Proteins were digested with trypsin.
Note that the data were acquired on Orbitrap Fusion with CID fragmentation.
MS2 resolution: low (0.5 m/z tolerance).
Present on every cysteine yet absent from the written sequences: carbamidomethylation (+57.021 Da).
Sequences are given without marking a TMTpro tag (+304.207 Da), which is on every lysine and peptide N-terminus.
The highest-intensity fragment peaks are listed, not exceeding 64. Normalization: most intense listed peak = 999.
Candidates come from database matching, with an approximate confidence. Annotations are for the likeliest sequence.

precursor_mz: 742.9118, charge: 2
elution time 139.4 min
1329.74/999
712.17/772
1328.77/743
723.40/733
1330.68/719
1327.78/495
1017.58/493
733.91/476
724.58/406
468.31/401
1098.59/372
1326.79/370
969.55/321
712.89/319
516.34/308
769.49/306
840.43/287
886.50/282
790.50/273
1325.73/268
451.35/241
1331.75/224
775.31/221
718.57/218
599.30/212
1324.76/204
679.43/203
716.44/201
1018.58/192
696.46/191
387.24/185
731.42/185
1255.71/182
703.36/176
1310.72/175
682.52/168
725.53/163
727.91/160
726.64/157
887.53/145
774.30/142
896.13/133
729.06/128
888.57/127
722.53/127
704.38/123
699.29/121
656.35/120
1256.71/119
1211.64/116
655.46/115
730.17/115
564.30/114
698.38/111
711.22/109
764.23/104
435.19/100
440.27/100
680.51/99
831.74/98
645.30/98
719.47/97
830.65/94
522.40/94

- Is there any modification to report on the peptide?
  No modification to report.

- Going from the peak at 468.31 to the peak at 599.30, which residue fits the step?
  With a residue mass of 131.04, methionine (M) matches the gap of 130.99.

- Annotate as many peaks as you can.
  387.24 → y_3 +LVR
516.34 → y_4 +E
645.30 → y_5 +E
716.44 → y_6 +A
886.50 → y_8 +GL
1017.58 → y_9 +M
468.31 → b_1 +Y
599.30 → b_2 +M
656.35 → b_3 +G
769.49 → b_4 +L
840.43 → b_5 +A
969.55 → b_6 +E
1098.59 → b_7 +E
1211.64 → b_8 +L
1310.72 → b_9 +V
698.38 → y_6-18
440.27 → a_1
733.91 → precursor-18^2+
887.53 → y_8 iso1
1018.58 → y_9 iso1

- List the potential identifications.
  YMGLAEELVR
Probability: 0.99
Alternatives: nothing close

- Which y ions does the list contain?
  y3, y4, y5, y6, y8 and y9.